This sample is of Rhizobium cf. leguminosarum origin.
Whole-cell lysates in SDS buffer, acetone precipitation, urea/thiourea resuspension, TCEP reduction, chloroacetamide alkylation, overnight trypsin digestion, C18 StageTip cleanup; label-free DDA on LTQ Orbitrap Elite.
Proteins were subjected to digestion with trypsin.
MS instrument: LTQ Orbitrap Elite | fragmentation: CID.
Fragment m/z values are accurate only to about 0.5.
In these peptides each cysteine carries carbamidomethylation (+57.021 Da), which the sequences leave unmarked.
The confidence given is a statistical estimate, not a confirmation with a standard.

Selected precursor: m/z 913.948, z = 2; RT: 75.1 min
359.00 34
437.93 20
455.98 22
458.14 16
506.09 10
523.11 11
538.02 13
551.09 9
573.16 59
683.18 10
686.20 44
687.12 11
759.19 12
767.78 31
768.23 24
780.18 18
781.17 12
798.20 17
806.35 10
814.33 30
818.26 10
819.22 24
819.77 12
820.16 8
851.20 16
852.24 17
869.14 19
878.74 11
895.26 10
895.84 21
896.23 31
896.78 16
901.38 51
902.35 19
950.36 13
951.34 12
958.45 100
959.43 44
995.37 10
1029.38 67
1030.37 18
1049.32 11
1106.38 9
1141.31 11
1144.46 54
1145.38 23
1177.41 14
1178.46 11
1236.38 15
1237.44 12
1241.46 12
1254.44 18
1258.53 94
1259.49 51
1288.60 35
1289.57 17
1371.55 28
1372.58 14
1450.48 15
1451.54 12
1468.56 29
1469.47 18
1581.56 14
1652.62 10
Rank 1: EYYINDAGSQIDVLAR (firm)
Modified residues: none; Chemical formula: C80H123N21O28; Share of listed intensity explained: 74%; Bonds covered: 14 of 15; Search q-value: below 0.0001; Observed mass: 1825.881 Da; Stretches of unproven order: E1-Y2
Assignments:
359.00 34 y3
437.93 20 b3-H2O
455.98 22 b3
458.14 16 y4
506.09 10 ?
523.11 11 ?
538.02 13 ?
551.09 9 b4-H2O
573.16 59 y5
683.18 10 b5
686.20 44 y6
687.12 11 y6 iso1
759.19 12 ?
767.78 31 y14++
768.23 24 ?
780.18 18 b6-H2O
781.17 12 ?
798.20 17 b6
806.35 10 ?
814.33 30 y7
818.26 10 ?
819.22 24 ?
819.77 12 ?
820.16 8 ?
851.20 16 b7-H2O
852.24 17 b7-NH3
869.14 19 b7
878.74 11 ?
895.26 10 ?
895.84 21 ?
896.23 31 ?
896.78 16 ?
901.38 51 y8
902.35 19 y8 iso1
950.36 13 ?
951.34 12 ?
958.45 100 y9
959.43 44 y9 iso1
995.37 10 ?
1029.38 67 y10
1030.37 18 y10 iso1
1049.32 11 ?
1106.38 9 ?
1141.31 11 b10
1144.46 54 y11
1145.38 23 y11 iso1
1177.41 14 ?
1178.46 11 ?
1236.38 15 b11-H2O
1237.44 12 ?
1241.46 12 y12-NH3
1254.44 18 b11
1258.53 94 y12
1259.49 51 y12 iso1
1288.60 35 ?
1289.57 17 ?
1371.55 28 y13
1372.58 14 y13 iso1
1450.48 15 b13-H2O
1451.54 12 b13-H2O iso1
1468.56 29 b13
1469.47 18 b13 iso1
1581.56 14 b14
1652.62 10 b15